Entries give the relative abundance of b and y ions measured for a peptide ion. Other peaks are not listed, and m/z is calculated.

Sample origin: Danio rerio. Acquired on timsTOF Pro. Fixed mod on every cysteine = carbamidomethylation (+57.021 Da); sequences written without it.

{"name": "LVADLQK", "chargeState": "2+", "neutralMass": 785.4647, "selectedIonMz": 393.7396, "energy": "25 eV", "mz": [275.171, 388.255, 399.224, 503.282, 512.308, 574.320, 673.388], "intensity": [27, 21, 5, 37, 27, 100, 53], "ion": ["y2", "y3", "b4", "y4", "b5", "y5", "y6"]}

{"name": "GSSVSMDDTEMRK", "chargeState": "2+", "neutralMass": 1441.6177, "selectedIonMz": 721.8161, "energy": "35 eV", "mz": [232.093, 303.214, 331.161, 418.193, 434.254, 549.234, 563.297, 664.345, 779.288, 779.372, 894.399, 1025.439, 1112.471, 1298.572], "intensity": [100, 87, 79, 62, 41, 58, 26, 63, 52, 98, 65, 22, 85, 31], "ion": ["b3", "y2", "b4", "b5", "y3", "b6", "y4", "y5", "b8", "y6", "y7", "y8", "y9", "y11"]}

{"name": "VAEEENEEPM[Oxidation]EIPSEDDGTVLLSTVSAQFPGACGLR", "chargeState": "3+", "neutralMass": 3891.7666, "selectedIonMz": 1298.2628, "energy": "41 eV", "mz": [345.224, 505.255, 576.292, 730.366, 801.326, 877.435, 930.369, 1005.493, 1076.531, 1163.563, 1239.103, 1303.500, 1450.711, 1482.210], "intensity": [47, 44, 13, 73, 41, 47, 50, 13, 100, 30, 73, 17, 14, 39], "ion": ["y3", "y4", "y5", "y7", "b7", "y8", "b8", "y9", "y10", "y11", "y24++", "b11", "y14", "y28++"]}

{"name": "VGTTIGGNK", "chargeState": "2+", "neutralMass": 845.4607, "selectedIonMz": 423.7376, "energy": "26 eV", "mz": [261.156, 318.177, 359.193, 375.199, 488.283, 589.330, 690.378, 747.400], "intensity": [64, 27, 34, 73, 100, 40, 44, 68], "ion": ["y2", "y3", "b4", "y4", "y5", "y6", "y7", "y8"]}

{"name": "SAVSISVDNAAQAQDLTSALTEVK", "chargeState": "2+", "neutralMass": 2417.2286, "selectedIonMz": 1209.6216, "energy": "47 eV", "mz": [246.181, 258.145, 345.177, 375.224, 458.261, 476.271, 545.293, 589.356, 644.361, 660.393, 747.425, 759.388, 848.472, 873.431, 944.468, 961.556, 1015.505, 1076.583, 1143.564, 1204.642, 1214.601, 1275.679, 1403.738, 1474.775, 1570.771], "intensity": [55, 67, 68, 94, 67, 68, 13, 100, 55, 83, 52, 32, 28, 57, 49, 13, 13, 14, 30, 62, 14, 35, 41, 77, 46], "ion": ["y2", "b3", "b4", "y3", "b5", "y4", "b6", "y5", "b7", "y6", "y7", "b8", "y8", "b9", "b10", "y9", "b11", "y10", "b12", "y11", "b13", "y12", "y13", "y14", "b16"]}

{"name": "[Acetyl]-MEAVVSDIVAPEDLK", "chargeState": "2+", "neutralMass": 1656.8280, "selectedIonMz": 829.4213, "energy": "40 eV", "mz": [260.197, 303.101, 374.138, 375.224, 473.206, 504.266, 572.275, 601.319, 659.307, 672.356, 771.425, 774.334, 884.509, 887.418, 986.486, 999.536, 1057.523, 1086.568, 1185.636, 1284.705], "intensity": [9, 39, 61, 9, 100, 9, 74, 62, 4, 38, 41, 15, 17, 17, 14, 14, 11, 19, 22, 10], "ion": ["y2", "b2", "b3", "y3", "b4", "y4", "b5", "y5", "b6", "y6", "y7", "b7", "y8", "b8", "b9", "y9", "b10", "y10", "y11", "y12"]}

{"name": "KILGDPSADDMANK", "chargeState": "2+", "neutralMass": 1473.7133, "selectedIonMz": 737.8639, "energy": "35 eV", "mz": [242.186, 261.156, 332.193, 355.270, 412.292, 463.233, 527.319, 578.260, 624.372, 693.287, 711.404, 764.324, 782.441, 851.356, 897.468, 948.409, 1012.495, 1063.436, 1120.458, 1143.535, 1214.572, 1233.542, 1328.615, 1346.626], "intensity": [25, 16, 21, 25, 17, 30, 100, 52, 9, 14, 11, 17, 6, 12, 17, 26, 31, 12, 30, 19, 10, 16, 5, 13], "ion": ["b2", "y2", "y3", "b3", "b4", "y4", "b5", "y5", "b6", "y6", "b7", "y7", "b8", "y8", "b9", "y9", "b10", "y10", "y11", "b11", "b12", "y12", "b13", "y13"]}

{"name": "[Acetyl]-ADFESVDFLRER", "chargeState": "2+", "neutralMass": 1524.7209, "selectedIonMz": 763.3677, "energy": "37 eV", "mz": [376.150, 505.193, 592.225, 720.415, 835.442, 1021.543], "intensity": [100, 79, 97, 63, 29, 61], "ion": ["b3", "b4", "b5", "y5", "y6", "y8"]}

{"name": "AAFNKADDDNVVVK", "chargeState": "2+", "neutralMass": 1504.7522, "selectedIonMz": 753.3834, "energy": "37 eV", "mz": [246.181, 290.150, 345.250, 404.193, 444.318, 532.288, 558.361, 603.325, 673.388, 718.352, 788.415, 833.379, 903.442, 948.406, 974.479, 1062.449, 1102.574, 1161.517, 1216.617, 1260.585], "intensity": [22, 11, 100, 54, 21, 60, 24, 43, 54, 19, 37, 41, 66, 33, 47, 49, 31, 61, 22, 20], "ion": ["y2", "b3", "y3", "b4", "y4", "b5", "y5", "b6", "y6", "b7", "y7", "b8", "y8", "b9", "y9", "b10", "y10", "b11", "y11", "b12"]}

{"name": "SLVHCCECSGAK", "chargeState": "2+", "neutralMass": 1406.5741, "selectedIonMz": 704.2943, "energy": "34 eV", "mz": [201.123, 275.171, 362.203, 437.251, 522.234, 597.281, 651.277, 757.312, 811.307, 886.355, 971.338, 1046.385, 1108.397, 1133.417, 1190.439, 1207.465, 1261.476], "intensity": [58, 51, 42, 72, 71, 61, 100, 15, 57, 37, 95, 21, 65, 5, 20, 14, 5], "ion": ["b2", "y3", "y4", "b4", "y5", "b5", "y6", "b6", "y7", "b7", "y8", "b8", "y9", "b9", "b10", "y10", "b11"]}

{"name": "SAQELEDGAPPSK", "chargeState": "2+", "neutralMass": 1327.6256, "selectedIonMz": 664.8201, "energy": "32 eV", "mz": [234.145, 287.135, 331.198, 416.178, 428.250, 499.287, 529.262, 556.309, 658.304, 671.336, 773.331, 800.378, 830.353, 901.390, 913.463, 1042.505, 1095.495, 1170.564], "intensity": [14, 22, 13, 24, 100, 3, 9, 22, 13, 12, 5, 21, 6, 6, 11, 7, 3, 6], "ion": ["y2", "b3", "y3", "b4", "y4", "y5", "b5", "y6", "b6", "y7", "b7", "y8", "b8", "b9", "y9", "y10", "b11", "y11"]}

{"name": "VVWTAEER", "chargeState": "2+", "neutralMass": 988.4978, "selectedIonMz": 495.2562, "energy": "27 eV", "mz": [304.162, 433.204, 486.271, 504.241, 605.289, 791.368, 890.437], "intensity": [41, 40, 22, 77, 100, 97, 6], "ion": ["y2", "y3", "b4", "y4", "y5", "y6", "y7"]}

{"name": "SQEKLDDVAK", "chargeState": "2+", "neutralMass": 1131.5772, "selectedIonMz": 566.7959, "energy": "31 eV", "mz": [216.098, 218.150, 317.218, 345.140, 432.245, 473.235, 547.272, 586.320, 660.356, 701.346, 788.451, 816.373, 915.442, 917.494, 986.479], "intensity": [30, 82, 66, 88, 55, 53, 23, 24, 63, 25, 29, 69, 11, 100, 11], "ion": ["b2", "y2", "y3", "b3", "y4", "b4", "y5", "b5", "y6", "b6", "y7", "b7", "b8", "y8", "b9"]}